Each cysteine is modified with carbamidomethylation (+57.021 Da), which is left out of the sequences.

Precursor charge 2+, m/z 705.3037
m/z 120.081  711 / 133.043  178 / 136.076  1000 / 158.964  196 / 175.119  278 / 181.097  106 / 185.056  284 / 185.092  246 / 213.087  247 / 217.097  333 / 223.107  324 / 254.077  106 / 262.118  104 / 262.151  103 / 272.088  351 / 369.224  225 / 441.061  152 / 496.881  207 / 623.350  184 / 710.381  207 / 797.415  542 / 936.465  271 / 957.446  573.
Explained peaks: 175.119 y1 +R; 262.151 y2 +S; 623.350 y5 +FTI; 710.381 y6 +S; 797.415 y7 +S; 957.446 y8 +C; 185.056 b2-H2O; 272.088 b3-H2O; 120.081 F immonium; 133.043 C(cam) immonium; 136.076 Y immonium
Proposed sequence: DSSYCSSFTISR
Reliability: almost certain
Chemical formula: C58H88N16O23S
Error: -0.0 ppm
Matched intensity: 64%
Bond coverage: 6 of 11
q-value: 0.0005

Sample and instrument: The sample was obtained from Rattus norvegicus. Conditions of this sample: method: nanoLC-MS/MS, data-dependent acquisition, label-free. Proteins were cut into peptides with trypsin.